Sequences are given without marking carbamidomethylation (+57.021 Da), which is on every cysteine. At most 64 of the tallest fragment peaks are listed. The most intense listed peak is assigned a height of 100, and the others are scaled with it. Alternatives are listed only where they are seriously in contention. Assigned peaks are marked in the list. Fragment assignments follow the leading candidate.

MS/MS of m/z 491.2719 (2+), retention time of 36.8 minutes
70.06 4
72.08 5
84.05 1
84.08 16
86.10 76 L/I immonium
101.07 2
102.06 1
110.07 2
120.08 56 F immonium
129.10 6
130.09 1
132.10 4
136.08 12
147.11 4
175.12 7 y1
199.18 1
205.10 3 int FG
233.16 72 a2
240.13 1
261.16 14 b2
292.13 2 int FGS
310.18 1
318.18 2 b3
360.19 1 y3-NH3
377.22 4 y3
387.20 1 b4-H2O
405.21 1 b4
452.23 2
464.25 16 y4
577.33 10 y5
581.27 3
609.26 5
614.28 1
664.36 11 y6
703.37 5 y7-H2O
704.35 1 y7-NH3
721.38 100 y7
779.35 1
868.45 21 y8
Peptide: LFGSLSTTR
ID confidence: almost certain, 99%
Next best: n/a
Mods: none; Calculated monoisotopic mass: 980.5291 Da; Mass error: +0.2 ppm; Matched intensity: 84%; Protein match: 4-aminobutyrate aminotransferase (SMACR_01953, A0A8S8ZN27); Residues: 240-248; Measured neutral mass: 980.529 Da; Order taken from the database: none

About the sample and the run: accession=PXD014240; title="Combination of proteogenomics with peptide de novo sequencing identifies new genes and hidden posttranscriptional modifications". The biological source of the sample is Sordaria macrospora. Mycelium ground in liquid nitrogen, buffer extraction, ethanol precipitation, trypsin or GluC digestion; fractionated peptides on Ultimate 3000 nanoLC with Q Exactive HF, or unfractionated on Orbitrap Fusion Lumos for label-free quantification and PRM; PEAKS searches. Enzymatic digestion was performed using trypsin.